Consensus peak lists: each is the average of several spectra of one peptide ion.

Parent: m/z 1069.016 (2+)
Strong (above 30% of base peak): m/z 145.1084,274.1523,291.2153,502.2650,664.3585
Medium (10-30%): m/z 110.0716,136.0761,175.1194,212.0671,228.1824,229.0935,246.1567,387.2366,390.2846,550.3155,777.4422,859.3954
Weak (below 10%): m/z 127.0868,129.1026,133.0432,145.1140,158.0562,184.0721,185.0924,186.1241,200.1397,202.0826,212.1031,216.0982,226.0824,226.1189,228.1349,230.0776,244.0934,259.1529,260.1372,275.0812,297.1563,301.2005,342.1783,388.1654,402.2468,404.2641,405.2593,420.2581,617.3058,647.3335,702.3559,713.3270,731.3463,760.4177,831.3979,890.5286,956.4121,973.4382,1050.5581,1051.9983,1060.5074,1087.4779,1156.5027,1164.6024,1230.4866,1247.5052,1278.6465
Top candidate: (itraq4)-ELDNNENNC(cam)ILNC(cam)VK(itraq4)
P(correct): 0.99
Mods: an iTRAQ 4-plex tag on the N-terminus, carbamidomethylation on C9, carbamidomethylation on C13 and an iTRAQ 4-plex tag on K15
Calculated monoisotopic mass: 2136.0183 Da
Backbone bonds with an ion: 12 of 14
Ion assignments: 133.0432 (imm(C(cam))), 145.1084 (whole tag), 200.1397 (internal LN-CO), 202.0826 (internal DN-CO), 216.0982 (internal NE-CO), 226.0824 (internal NE-H2O), 228.1349 (internal LN), 229.0935 (internal NN), 230.0776 (internal DN), 244.0934 (internal NE), 246.1567 (a1+), 274.1523 (b1+), 275.0812 (internal NC(cam)), 291.2153 (y1+), 387.2366 (b2+), 388.1654 (internal NC(cam)I), 390.2846 (y2+), 502.2650 (b3+), 550.3155 (y3+), 647.3335 (y4-NH3+), 664.3585 (y4+), 713.3270 (b5-NH3+), 760.4177 (y5-NH3+), 777.4422 (y5+), 831.3979 (a6+), 859.3954 (b6+), 890.5286 (y6+), 956.4121 (b7-NH3+), 973.4382 (b7+), 1050.5581 (y7+), 1060.5074 (precursor-NH3++), 1087.4779 (b8+), 1164.6024 (y8+), 1230.4866 (b9-NH3+), 1247.5052 (b9+), 1278.6465 (y9+)

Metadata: This one is from Plasmodium falciparum. Fragmented by HCD.